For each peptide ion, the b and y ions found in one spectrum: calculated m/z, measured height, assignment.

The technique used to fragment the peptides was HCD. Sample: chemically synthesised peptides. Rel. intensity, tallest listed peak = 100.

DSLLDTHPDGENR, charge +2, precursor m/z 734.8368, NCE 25
[175.119, 3] "y1"
[203.066, 3] "b2"
[289.162, 16] "y2"
[316.150, 21] "b3"
[412.686, 7] "y7^2+"
[429.234, 7] "b4"
[463.210, 17] "y8^2+"
[475.226, 17] "y4"
[520.723, 12] "y9^2+"
[544.261, 8] "b5"
[577.265, 23] "y10^2+"
[590.253, 3] "y5"
[633.807, 14] "y11^2+"
[645.309, 9] "b6"
[677.323, 36] "y12^2+"
[687.306, 100] "y6"
[782.368, 35] "b7"
[824.365, 26] "y7"
[925.412, 20] "y8"
[994.448, 11] "b9"
[1040.439, 31] "y9"
[1153.523, 10] "y10"
[1180.512, 10] "b11"
[1294.555, 2] "b12"

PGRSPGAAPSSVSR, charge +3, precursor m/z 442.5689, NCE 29
[155.081, 2] "b2"
[175.119, 6] "y1"
[262.151, 4] "y2"
[276.648, 7] "b6^2+"
[311.183, 3] "b3"
[312.167, 26] "b7^2+"
[316.672, 70] "y6^2+"
[347.685, 20] "b8^2+"
[352.190, 2] "y7^2+"
[361.219, 5] "y3"
[396.212, 2] "b9^2+"
[398.215, 3] "b4"
[448.251, 26] "y4"
[535.283, 60] "y5"
[552.289, 10] "b6"
[614.823, 8] "y13^2+"
[623.326, 57] "b7"
[632.336, 100] "y6"
[694.363, 50] "b8"
[703.373, 6] "y7"

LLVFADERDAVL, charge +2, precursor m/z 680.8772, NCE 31
[132.102, 8] "y1"
[227.175, 100] "b2"
[231.170, 7] "y2"
[326.244, 21] "b3"
[473.312, 2] "b4"
[530.277, 4] "b9^2+"
[565.796, 4] "b10^2+"
[567.793, 1] "y10^2+"
[573.336, 3] "y5"
[702.378, 21] "y6"
[817.405, 21] "y7"
[888.442, 39] "y8"
[1035.510, 71] "y9"
[1059.547, 3] "b9"
[1130.584, 20] "b10"
[1134.579, 42] "y10"
[1229.652, 5] "b11"
[1247.663, 4] "y11"

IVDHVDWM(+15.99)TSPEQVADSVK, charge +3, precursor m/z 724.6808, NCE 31
[147.113, 14] "y1"
[213.160, 6] "b2"
[233.126, 1] "b4^2+"
[246.181, 3] "y2"
[328.187, 2] "b3"
[333.213, 10] "y3"
[433.214, 6] "b7^2+"
[448.240, 7] "y4"
[465.246, 8] "b4"
[486.753, 36] "y9^2+"
[506.731, 10] "b8^2+"
[519.277, 20] "y5"
[530.269, 5] "y10^2+"
[557.255, 5] "b9^2+"
[564.314, 11] "b5"
[618.346, 15] "y6"
[679.341, 24] "b6"
[746.404, 17] "y7"
[865.420, 31] "b7"
[875.447, 14] "y8"
[972.500, 100] "y9"
[1012.456, 12] "b8"
[1013.465, 7] "b18^2+"
[1059.532, 10] "y10"
[1113.503, 2] "b9"
[1160.579, 8] "y11"
[1200.535, 5] "b10"

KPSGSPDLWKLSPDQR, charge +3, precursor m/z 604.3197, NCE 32
[157.097, 2] "b3^2+"
[175.119, 5] "y1"
[226.155, 8] "b2"
[258.132, 2] "y4^2+"
[303.178, 100] "y2"
[418.204, 2] "y3"
[422.238, 12] "y7^2+"
[457.241, 4] "b5"
[515.257, 29] "y4"
[548.793, 2] "b10^2+"
[571.819, 7] "y9^2+"
[602.289, 59] "y5"
[605.335, 10] "b11^2+"
[648.851, 8] "b12^2+"
[669.320, 17] "b7"
[677.859, 10] "y11^2+"
[697.377, 2] "b13^2+"
[715.373, 71] "y6"
[721.375, 3] "y12^2+"
[749.886, 7] "y13^2+"
[754.891, 12] "b14^2+"
[782.404, 25] "b8"
[793.402, 20] "y14^2+"
[841.928, 47] "y15^2+"
[843.468, 26] "y7"
[968.484, 27] "b9"
[1029.548, 8] "y8"
[1096.579, 3] "b10"
[1142.632, 2] "y9"
[1354.711, 4] "y11"

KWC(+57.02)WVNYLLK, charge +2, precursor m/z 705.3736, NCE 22
[147.113, 38] "y1"
[260.197, 29] "y2"
[315.182, 24] "b2"
[373.281, 10] "y3"
[475.212, 17] "b3"
[519.237, 10] "b7^2+"
[575.779, 17] "b8^2+"
[641.326, 76] "y9^2+"
[650.387, 17] "y5"
[749.456, 16] "y6"
[760.360, 13] "b5"
[874.403, 12] "b6"
[935.535, 32] "y7"
[1037.466, 18] "b7"
[1095.566, 89] "y8"
[1150.550, 43] "b8"
[1263.634, 28] "b9"
[1281.645, 100] "y9"

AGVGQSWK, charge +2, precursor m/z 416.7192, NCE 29
[129.066, 11] "b2"
[147.113, 7] "y1"
[228.134, 4] "b3"
[285.156, 2] "b4"
[333.192, 12] "y2"
[352.690, 6] "y6^2+"
[420.224, 17] "y3"
[548.283, 7] "y4"
[605.304, 100] "y5"
[704.373, 19] "y6"
[761.394, 33] "y7"

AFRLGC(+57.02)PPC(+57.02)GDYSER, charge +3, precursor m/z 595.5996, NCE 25
[353.179, 9] "b6^2+"
[375.214, 3] "b3"
[391.194, 3] "y3"
[401.705, 23] "b7^2+"
[450.231, 11] "b8^2+"
[488.298, 1] "b4"
[492.198, 6] "y8^2+"
[530.247, 9] "b9^2+"
[540.724, 100] "y9^2+"
[545.319, 3] "b5"
[554.257, 7] "y4"
[558.758, 2] "b10^2+"
[620.740, 3] "y10^2+"
[669.284, 4] "y5"
[705.350, 62] "b6"
[726.305, 33] "y6"
[783.843, 4] "y13^2+"
[802.403, 2] "b7"
[886.336, 17] "y7"
[983.389, 27] "y8"
[1080.442, 8] "y9"